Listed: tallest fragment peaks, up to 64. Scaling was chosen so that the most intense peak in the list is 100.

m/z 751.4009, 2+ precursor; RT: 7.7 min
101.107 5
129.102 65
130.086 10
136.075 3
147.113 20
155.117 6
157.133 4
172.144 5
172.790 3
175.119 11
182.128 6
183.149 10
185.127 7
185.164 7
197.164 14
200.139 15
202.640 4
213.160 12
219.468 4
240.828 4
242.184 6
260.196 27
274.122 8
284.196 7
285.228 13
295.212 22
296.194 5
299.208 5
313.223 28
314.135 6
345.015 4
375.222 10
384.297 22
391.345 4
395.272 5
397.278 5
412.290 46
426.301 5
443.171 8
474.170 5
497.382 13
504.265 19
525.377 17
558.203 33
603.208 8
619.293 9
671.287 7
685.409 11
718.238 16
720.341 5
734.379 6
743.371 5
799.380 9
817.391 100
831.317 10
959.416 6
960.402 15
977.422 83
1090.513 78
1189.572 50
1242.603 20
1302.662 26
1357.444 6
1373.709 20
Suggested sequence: KAIVIC[Carbamidomethyl]PTDEDLK (firm)
Calculated mass: 1500.7858 Da
Bond coverage: 12 of 12
Neutral mass: 1500.787 Da
Stretches of unproven order: none
Marked peaks:
a1	101.107
y1-H2O	129.102
y1-NH3	130.086
y1	147.113
int. AI-CO	157.133
a2	172.144
b2-H2O	182.128
int. AI	185.127
int. IV-CO	185.164
b2	200.139
int. IV	213.160
y2-H2O	242.184
y2	260.196
int. IC[Carbamidomethyl]	274.122
int. AIV	284.196
a3	285.228
b3-H2O	295.212
b3-NH3	296.194
b3	313.223
int. PTD	314.135
y3	375.222
a4	384.297
int. AIVI	397.278
b4	412.290
a5	497.382
y4	504.265
b5	525.377
int. PTDED	558.203
y5	619.293
int. PTDEDL	671.287
b6	685.409
y6	720.341
y7-H2O	799.380
y7	817.391
y8-H2O	959.416
y8-NH3	960.402
y8	977.422
y9	1090.513
y10	1189.572
b11	1242.603
y11	1302.662
y12	1373.709

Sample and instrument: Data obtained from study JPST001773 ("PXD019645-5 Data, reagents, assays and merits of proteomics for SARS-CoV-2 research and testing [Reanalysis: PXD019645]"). Digestion of the proteins employed trypsin. The measurements were made on Orbitrap Fusion Lumos.